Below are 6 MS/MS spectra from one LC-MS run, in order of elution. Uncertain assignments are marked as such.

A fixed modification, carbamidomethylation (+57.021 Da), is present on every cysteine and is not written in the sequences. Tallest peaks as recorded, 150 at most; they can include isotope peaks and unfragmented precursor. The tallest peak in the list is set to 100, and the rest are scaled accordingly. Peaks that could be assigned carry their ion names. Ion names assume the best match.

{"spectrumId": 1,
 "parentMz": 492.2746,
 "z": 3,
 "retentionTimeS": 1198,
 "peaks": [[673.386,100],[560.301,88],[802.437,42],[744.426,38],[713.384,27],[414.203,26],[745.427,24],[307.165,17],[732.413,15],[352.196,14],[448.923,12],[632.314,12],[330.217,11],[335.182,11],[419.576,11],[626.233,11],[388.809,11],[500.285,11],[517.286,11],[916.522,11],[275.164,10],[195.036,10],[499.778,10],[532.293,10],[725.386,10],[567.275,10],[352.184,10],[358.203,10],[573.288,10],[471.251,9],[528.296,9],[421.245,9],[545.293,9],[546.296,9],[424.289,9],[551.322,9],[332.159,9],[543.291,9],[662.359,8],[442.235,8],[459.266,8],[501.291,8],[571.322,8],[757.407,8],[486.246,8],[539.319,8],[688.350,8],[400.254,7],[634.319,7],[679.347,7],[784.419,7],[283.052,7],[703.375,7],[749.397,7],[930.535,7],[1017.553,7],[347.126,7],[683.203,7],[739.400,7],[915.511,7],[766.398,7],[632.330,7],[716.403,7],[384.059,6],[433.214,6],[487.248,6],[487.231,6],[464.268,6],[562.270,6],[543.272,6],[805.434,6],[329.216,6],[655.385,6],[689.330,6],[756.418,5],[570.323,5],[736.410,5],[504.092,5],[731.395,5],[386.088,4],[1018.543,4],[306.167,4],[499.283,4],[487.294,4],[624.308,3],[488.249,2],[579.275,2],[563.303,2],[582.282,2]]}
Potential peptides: no peptide assigned

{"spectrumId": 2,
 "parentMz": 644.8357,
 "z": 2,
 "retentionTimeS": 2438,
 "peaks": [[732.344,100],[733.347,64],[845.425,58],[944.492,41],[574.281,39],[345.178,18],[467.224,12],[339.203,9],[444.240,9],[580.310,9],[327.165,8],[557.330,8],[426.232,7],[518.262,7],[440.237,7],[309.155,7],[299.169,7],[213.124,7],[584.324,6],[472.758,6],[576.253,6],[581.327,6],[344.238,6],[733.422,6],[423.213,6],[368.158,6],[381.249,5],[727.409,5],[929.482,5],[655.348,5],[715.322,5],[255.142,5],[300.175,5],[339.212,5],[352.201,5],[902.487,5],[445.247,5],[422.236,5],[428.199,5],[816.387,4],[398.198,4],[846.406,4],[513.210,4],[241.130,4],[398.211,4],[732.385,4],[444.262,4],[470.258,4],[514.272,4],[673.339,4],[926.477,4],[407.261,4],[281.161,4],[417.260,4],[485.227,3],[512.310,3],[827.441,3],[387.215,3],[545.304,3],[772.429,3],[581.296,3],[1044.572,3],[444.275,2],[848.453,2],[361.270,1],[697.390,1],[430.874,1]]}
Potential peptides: no peptide assigned

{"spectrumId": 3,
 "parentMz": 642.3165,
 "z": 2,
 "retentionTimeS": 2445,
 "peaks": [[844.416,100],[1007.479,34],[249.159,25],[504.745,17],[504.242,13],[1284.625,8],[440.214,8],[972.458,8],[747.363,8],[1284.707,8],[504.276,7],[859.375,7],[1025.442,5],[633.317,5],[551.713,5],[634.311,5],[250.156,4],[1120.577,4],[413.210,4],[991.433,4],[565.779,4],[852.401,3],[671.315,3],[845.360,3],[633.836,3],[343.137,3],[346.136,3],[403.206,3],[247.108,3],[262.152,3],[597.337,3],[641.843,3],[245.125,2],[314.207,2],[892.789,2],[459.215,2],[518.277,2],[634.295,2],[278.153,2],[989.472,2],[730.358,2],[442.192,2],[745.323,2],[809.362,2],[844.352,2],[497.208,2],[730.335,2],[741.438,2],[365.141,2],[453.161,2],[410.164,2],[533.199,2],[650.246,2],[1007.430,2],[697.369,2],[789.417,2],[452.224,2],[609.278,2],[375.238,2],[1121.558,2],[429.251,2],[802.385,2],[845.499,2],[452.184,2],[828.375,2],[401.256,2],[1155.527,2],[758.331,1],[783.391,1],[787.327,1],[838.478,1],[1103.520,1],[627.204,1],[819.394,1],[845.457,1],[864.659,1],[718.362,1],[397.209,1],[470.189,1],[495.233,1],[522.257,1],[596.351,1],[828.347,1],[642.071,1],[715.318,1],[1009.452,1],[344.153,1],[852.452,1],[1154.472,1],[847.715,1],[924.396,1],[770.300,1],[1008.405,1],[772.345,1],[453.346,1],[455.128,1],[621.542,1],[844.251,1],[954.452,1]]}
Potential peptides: no reliable match

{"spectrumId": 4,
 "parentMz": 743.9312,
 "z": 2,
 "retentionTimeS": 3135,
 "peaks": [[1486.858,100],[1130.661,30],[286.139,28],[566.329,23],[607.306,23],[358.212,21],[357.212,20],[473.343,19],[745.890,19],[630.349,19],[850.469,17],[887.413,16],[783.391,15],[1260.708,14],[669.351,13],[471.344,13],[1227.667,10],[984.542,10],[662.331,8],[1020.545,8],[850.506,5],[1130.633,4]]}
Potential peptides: no peptide assigned

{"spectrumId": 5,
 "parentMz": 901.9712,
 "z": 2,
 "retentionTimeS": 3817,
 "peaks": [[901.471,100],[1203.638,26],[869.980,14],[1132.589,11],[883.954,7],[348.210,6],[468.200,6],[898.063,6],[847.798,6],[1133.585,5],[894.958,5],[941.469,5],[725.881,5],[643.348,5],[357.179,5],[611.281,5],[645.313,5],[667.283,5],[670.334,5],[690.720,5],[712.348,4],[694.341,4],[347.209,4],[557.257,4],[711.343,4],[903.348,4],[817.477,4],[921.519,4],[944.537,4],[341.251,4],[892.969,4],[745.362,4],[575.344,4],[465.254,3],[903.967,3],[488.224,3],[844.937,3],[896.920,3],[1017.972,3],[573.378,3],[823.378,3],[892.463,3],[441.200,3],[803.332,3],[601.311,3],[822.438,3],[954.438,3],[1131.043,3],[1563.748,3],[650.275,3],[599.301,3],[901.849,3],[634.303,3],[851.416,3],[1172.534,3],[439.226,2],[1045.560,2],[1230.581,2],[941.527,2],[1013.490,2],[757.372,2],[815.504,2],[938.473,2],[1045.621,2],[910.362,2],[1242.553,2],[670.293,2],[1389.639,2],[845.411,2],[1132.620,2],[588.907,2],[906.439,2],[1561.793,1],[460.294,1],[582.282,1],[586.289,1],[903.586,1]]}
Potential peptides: no reliable match
Part of the spectrum fits: LQDELASTENQILTAR, 2+, precursor 901.47. Ions: 357.179 -> b3 | 599.301 -> b5 | 757.372 -> b7 | 1045.560 -> y9 | 1132.589 -> y10 | 1203.638 -> y11

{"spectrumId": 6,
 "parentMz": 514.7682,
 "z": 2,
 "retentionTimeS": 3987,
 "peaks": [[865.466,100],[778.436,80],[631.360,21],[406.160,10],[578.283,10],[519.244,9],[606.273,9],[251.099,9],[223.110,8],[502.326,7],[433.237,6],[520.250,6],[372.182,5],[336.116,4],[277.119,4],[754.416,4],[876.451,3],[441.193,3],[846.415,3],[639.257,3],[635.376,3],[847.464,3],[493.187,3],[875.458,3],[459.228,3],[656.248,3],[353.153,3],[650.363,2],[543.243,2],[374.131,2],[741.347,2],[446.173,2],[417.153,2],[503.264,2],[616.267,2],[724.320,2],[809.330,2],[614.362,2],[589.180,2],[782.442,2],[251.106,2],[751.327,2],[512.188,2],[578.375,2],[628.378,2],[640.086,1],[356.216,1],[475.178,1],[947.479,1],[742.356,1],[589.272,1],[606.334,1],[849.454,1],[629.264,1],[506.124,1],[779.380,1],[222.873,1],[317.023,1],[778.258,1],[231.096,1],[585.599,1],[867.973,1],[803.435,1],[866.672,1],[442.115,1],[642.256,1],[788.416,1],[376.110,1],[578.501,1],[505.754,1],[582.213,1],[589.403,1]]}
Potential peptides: no reliable match

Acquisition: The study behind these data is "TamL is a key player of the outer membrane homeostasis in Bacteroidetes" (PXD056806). Origin (species): Flavobacterium johnsoniae. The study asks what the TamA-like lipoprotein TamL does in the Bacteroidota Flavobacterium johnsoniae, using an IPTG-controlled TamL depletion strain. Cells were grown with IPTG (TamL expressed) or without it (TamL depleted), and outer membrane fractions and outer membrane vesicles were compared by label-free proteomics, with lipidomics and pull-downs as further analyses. Conditions of this sample: medium: CYE medium. Protease used: trypsin. Instrument | timsTOF Pro.